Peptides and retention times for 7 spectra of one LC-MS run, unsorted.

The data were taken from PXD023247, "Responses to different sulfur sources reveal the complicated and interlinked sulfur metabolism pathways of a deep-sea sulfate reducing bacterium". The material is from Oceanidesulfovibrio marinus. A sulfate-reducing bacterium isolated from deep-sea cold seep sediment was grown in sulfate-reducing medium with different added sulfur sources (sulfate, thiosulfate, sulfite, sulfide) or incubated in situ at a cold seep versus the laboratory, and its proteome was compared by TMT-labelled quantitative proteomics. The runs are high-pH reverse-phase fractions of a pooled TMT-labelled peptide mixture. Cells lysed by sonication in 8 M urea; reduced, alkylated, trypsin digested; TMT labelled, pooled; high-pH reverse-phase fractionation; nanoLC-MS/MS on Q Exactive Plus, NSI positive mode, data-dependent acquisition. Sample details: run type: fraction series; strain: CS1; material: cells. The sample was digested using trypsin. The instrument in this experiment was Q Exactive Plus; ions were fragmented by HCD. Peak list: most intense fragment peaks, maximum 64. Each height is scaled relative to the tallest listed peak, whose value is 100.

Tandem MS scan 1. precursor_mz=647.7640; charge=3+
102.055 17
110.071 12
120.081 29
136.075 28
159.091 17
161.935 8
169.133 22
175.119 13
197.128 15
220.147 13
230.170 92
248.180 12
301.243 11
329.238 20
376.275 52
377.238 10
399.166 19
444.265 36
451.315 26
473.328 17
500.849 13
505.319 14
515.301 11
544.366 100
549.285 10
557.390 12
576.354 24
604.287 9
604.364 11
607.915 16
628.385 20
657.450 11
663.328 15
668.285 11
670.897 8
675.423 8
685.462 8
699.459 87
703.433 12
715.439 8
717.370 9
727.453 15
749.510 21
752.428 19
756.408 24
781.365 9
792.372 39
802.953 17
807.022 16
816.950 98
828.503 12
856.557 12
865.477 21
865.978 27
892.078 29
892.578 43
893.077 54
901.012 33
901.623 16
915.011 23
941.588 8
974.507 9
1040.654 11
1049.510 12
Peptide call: (tmt)-VDALVTLVK(tmt)PAK(tmt)
Certainty: confident, 99%
Fragment assignments:
102.055 17 none
110.071 12 none
120.081 29 none
136.075 28 none
159.091 17 none
161.935 8 none
169.133 22 none
175.119 13 none
197.128 15 none
220.147 13 none
230.170 92 tag ion
248.180 12 none
301.243 11 a1
329.238 20 b1
376.275 52 y1
377.238 10 none
399.166 19 none
444.265 36 b2
451.315 26 y4^2
473.328 17 none
500.849 13 y5^2
505.319 14 none
515.301 11 b3
544.366 100 y3
549.285 10 none
557.390 12 y6^2
576.354 24 none
604.287 9 none
604.364 11 none
607.915 16 y7^2
628.385 20 b4
657.450 11 y8^2
663.328 15 none
668.285 11 none
670.897 8 none
675.423 8 none
685.462 8 none
699.459 87 b9^2
703.433 12 none
715.439 8 none
717.370 9 none
727.453 15 b5
749.510 21 y10^2
752.428 19 none
756.408 24 none
781.365 9 none
792.372 39 none
802.953 17 none
807.022 16 y11^2
816.950 98 none
828.503 12 b6
856.557 12 none
865.477 21 none
865.978 27 none
892.078 29 none
892.578 43 none
893.077 54 none
901.012 33 none
901.623 16 y4
915.011 23 none
941.588 8 b7
974.507 9 none
1040.654 11 b8
1049.510 12 none
RT: 49.9 min

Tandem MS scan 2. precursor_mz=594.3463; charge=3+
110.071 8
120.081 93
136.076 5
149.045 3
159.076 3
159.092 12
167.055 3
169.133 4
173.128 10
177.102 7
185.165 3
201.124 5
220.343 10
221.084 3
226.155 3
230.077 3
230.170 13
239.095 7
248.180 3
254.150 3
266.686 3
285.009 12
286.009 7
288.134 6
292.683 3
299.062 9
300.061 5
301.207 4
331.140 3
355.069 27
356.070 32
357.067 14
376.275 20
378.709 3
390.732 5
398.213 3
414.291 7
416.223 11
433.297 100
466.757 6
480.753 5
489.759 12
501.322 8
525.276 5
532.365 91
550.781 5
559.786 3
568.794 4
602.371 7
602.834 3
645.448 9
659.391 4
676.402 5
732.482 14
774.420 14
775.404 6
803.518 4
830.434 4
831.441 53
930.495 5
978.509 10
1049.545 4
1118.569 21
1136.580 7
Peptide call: (tmt)-ALSTGDGFASIVGK(tmt)
Certainty: confident, 99%
Fragment assignments:
110.071 8 none
120.081 93 Imm-F
136.076 5 none
149.045 3 none
159.076 3 int TG
159.092 12 none
167.055 3 none
169.133 4 none
173.128 10 int LS-CO
177.102 7 none
185.165 3 none
201.124 5 int LS
220.343 10 none
221.084 3 none
226.155 3 none
230.077 3 int GDG
230.170 13 tag ion
239.095 7 none
248.180 3 none
254.150 3 none
266.686 3 y3^2
285.009 12 none
286.009 7 none
288.134 6 none
292.683 3 none
299.062 9 none
300.061 5 none
301.207 4 b1
331.140 3 none
355.069 27 none
356.070 32 none
357.067 14 none
376.275 20 y1
378.709 3 none
390.732 5 none
398.213 3 none
414.291 7 b2
416.223 11 none
433.297 100 y2
466.757 6 none
480.753 5 none
489.759 12 none
501.322 8 b3
525.276 5 none
532.365 91 y3
550.781 5 none
559.786 3 none
568.794 4 none
602.371 7 b4
602.834 3 none
645.448 9 y4
659.391 4 b5
676.402 5 none
732.482 14 y5
774.420 14 b6
775.404 6 none
803.518 4 y6
830.434 4 none
831.441 53 b7
930.495 5 none
978.509 10 b8
1049.545 4 b9
1118.569 21 b10-H2O
1136.580 7 b10
RT: 45.9 min

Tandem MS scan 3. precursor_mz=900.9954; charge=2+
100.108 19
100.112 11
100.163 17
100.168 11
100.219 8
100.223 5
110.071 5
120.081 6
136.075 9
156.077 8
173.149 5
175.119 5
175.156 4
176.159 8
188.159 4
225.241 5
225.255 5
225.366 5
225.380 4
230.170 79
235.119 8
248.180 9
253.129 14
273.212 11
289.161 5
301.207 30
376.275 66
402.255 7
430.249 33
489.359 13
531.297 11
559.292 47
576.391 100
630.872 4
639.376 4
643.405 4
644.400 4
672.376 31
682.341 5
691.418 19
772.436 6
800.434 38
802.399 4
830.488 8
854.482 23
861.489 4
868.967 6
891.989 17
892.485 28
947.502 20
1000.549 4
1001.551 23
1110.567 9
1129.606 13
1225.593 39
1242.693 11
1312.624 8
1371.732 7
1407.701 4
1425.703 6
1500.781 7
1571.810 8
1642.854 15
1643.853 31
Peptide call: (tmt)-AEELQFYDSLK(tmt)
Certainty: confident, 99%
Fragment assignments:
100.108 19 none
100.112 11 none
100.163 17 none
100.168 11 none
100.219 8 none
100.223 5 none
110.071 5 none
120.081 6 Imm-F
136.075 9 Imm-Y
156.077 8 none
173.149 5 none
175.119 5 none
175.156 4 none
176.159 8 none
188.159 4 none
225.241 5 none
225.255 5 none
225.366 5 none
225.380 4 none
230.170 79 tag ion
235.119 8 none
248.180 9 none
253.129 14 none
273.212 11 a1
289.161 5 none
301.207 30 b1
376.275 66 y1
402.255 7 a2
430.249 33 b2
489.359 13 y2
531.297 11 a3
559.292 47 b3
576.391 100 y3
630.872 4 none
639.376 4 none
643.405 4 none
644.400 4 none
672.376 31 b4
682.341 5 none
691.418 19 y4
772.436 6 a5
800.434 38 b5
802.399 4 none
830.488 8 none
854.482 23 y5
861.489 4 none
868.967 6 none
891.989 17 prec-H2O^2
892.485 28 prec-NH3^2
947.502 20 b6
1000.549 4 none
1001.551 23 y6
1110.567 9 b7
1129.606 13 y7
1225.593 39 b8
1242.693 11 y8
1312.624 8 b9
1371.732 7 y9
1407.701 4 b10-H2O
1425.703 6 b10
1500.781 7 y10
1571.810 8 none
1642.854 15 none
1643.853 31 none
RT: 44.3 min

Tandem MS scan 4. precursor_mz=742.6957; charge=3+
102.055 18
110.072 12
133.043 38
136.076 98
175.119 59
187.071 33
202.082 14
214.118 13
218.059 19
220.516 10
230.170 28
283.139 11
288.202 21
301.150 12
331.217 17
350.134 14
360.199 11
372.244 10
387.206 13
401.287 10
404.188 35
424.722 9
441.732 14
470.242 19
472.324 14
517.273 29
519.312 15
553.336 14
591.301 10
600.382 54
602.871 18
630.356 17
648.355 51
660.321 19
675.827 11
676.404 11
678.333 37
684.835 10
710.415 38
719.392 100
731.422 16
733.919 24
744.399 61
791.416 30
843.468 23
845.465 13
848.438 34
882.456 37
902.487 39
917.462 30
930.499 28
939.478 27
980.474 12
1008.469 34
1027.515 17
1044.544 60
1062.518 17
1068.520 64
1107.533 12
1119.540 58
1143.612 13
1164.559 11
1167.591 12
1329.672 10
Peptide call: (tmt)-METSLGC(cam)VGC(cam)GNMGAAILR
Certainty: confident, 99%
Fragment assignments:
102.055 18 Imm-E
110.072 12 none
133.043 38 Imm-C(cam)
136.076 98 none
175.119 59 y1
187.071 33 none
202.082 14 none
214.118 13 none
218.059 19 none
220.516 10 none
230.170 28 tag ion
283.139 11 none
288.202 21 y2
301.150 12 none
331.217 17 none
350.134 14 none
360.199 11 none
372.244 10 none
387.206 13 none
401.287 10 y3
404.188 35 none
424.722 9 none
441.732 14 none
470.242 19 none
472.324 14 y4
517.273 29 none
519.312 15 none
553.336 14 none
591.301 10 b3
600.382 54 y6
602.871 18 none
630.356 17 none
648.355 51 none
660.321 19 b4-H2O
675.827 11 none
676.404 11 none
678.333 37 b4
684.835 10 none
710.415 38 none
719.392 100 none
731.422 16 y7
733.919 24 none
744.399 61 none
791.416 30 b5
843.468 23 none
845.465 13 y8
848.438 34 b6
882.456 37 none
902.487 39 y9
917.462 30 none
930.499 28 none
939.478 27 none
980.474 12 a7
1008.469 34 b7
1027.515 17 none
1044.544 60 none
1062.518 17 y10
1068.520 64 none
1107.533 12 b8
1119.540 58 y11
1143.612 13 none
1164.559 11 b9
1167.591 12 none
1329.672 10 none
RT: 43.9 min

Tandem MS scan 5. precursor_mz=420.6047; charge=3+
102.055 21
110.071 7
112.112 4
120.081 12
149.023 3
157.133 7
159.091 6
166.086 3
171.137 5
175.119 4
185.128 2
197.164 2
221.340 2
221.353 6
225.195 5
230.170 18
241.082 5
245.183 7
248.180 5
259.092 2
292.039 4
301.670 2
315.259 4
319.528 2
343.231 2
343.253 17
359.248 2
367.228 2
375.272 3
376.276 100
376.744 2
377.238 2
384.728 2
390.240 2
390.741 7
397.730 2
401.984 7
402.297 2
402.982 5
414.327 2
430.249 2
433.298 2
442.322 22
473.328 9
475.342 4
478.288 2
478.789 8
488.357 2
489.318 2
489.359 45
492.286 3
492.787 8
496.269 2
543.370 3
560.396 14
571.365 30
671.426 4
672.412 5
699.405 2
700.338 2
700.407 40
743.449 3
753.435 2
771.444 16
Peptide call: (tmt)-LVEEALK(tmt)
Certainty: confident, 98%
Fragment assignments:
102.055 21 Imm-E
110.071 7 none
112.112 4 none
120.081 12 none
149.023 3 none
157.133 7 int AL-CO
159.091 6 none
166.086 3 none
171.137 5 none
175.119 4 none
185.128 2 int AL
197.164 2 none
221.340 2 none
221.353 6 none
225.195 5 none
230.170 18 tag ion
241.082 5 int EE-H2O
245.183 7 y2^2
248.180 5 none
259.092 2 int EE
292.039 4 none
301.670 2 none
315.259 4 a1
319.528 2 none
343.231 2 none
343.253 17 b1
359.248 2 y1-NH3
367.228 2 none
375.272 3 none
376.276 100 y1
376.744 2 none
377.238 2 none
384.728 2 none
390.240 2 none
390.741 7 none
397.730 2 none
401.984 7 none
402.297 2 none
402.982 5 none
414.327 2 a2
430.249 2 none
433.298 2 none
442.322 22 b2
473.328 9 none
475.342 4 none
478.288 2 none
478.789 8 none
488.357 2 none
489.318 2 none
489.359 45 y2
492.286 3 none
492.787 8 none
496.269 2 none
543.370 3 a3
560.396 14 y3
571.365 30 b3
671.426 4 y4-H2O
672.412 5 y4-NH3
699.405 2 none
700.338 2 none
700.407 40 b4
743.449 3 a5
753.435 2 b5-H2O
771.444 16 b5
RT: 36.8 min

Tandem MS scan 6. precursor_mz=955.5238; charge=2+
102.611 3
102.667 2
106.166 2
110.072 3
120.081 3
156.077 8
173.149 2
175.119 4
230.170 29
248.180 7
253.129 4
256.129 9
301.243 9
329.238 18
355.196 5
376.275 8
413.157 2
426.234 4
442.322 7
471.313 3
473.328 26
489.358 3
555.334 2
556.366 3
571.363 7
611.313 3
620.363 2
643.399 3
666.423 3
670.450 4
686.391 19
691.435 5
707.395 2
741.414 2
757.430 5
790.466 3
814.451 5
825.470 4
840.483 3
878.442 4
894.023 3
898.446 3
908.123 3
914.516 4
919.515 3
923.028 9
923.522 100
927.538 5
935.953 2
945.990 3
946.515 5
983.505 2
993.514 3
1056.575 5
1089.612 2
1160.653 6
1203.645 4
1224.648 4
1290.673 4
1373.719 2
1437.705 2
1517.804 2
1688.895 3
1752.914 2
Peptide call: (tmt)-VLEDAGIEFSM(ox)PK(tmt)
Certainty: confident, 99%
Fragment assignments:
102.611 3 none
102.667 2 none
106.166 2 none
110.072 3 none
120.081 3 Imm-F
156.077 8 none
173.149 2 none
175.119 4 none
230.170 29 tag ion
248.180 7 none
253.129 4 none
256.129 9 none
301.243 9 a1
329.238 18 b1
355.196 5 none
376.275 8 y1
413.157 2 none
426.234 4 none
442.322 7 b2
471.313 3 none
473.328 26 y2
489.358 3 none
555.334 2 none
556.366 3 y3-CH4SO
571.363 7 b3
611.313 3 none
620.363 2 y3
643.399 3 y4-CH4SO
666.423 3 none
670.450 4 none
686.391 19 b4
691.435 5 none
707.395 2 y4
741.414 2 none
757.430 5 b5
790.466 3 y5-CH4SO
814.451 5 b6
825.470 4 none
840.483 3 none
878.442 4 none
894.023 3 none
898.446 3 none
908.123 3 none
914.516 4 none
919.515 3 none
923.028 9 none
923.522 100 prec-CH4SO^2
927.538 5 b7
935.953 2 none
945.990 3 none
946.515 5 prec-H2O^2
983.505 2 y6
993.514 3 none
1056.575 5 b8
1089.612 2 y8-CH4SO
1160.653 6 y9-CH4SO
1203.645 4 b9
1224.648 4 y9
1290.673 4 b10
1373.719 2 b11-CH4SO
1437.705 2 b11
1517.804 2 y12-CH4SO
1688.895 3 none
1752.914 2 none
RT: 45.0 min

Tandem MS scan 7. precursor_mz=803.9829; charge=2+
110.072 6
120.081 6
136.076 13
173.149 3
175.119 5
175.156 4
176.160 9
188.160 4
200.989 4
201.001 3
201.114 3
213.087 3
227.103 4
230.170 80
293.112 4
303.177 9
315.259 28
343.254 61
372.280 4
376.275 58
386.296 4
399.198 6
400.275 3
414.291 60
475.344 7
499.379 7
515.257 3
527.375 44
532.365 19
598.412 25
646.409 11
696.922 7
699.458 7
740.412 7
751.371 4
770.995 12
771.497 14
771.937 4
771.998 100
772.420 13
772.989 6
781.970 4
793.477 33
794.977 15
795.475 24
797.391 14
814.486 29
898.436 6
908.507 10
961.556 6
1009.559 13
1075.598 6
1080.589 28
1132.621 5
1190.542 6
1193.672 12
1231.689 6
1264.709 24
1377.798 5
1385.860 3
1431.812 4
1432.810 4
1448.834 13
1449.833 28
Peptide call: (tmt)-IAIATDFNGVK(tmt)
Certainty: confident, 99%
Fragment assignments:
110.072 6 none
120.081 6 Imm-F
136.076 13 none
173.149 3 none
175.119 5 none
175.156 4 none
176.160 9 none
188.160 4 none
200.989 4 none
201.001 3 none
201.114 3 none
213.087 3 none
227.103 4 none
230.170 80 tag ion
293.112 4 none
303.177 9 none
315.259 28 a1
343.254 61 b1
372.280 4 none
376.275 58 y1
386.296 4 a2
399.198 6 none
400.275 3 none
414.291 60 b2
475.344 7 y2
499.379 7 a3
515.257 3 none
527.375 44 b3
532.365 19 y3
598.412 25 b4
646.409 11 y4
696.922 7 none
699.458 7 b5
740.412 7 none
751.371 4 none
770.995 12 none
771.497 14 none
771.937 4 none
771.998 100 none
772.420 13 none
772.989 6 none
781.970 4 none
793.477 33 y5
794.977 15 prec-H2O^2
795.475 24 prec-NH3^2
797.391 14 none
814.486 29 b6
898.436 6 none
908.507 10 y6
961.556 6 b7
1009.559 13 y7
1075.598 6 b8
1080.589 28 y8
1132.621 5 b9
1190.542 6 none
1193.672 12 y9
1231.689 6 b10
1264.709 24 y10
1377.798 5 none
1385.860 3 none
1431.812 4 none
1432.810 4 none
1448.834 13 none
1449.833 28 none
RT: 44.4 min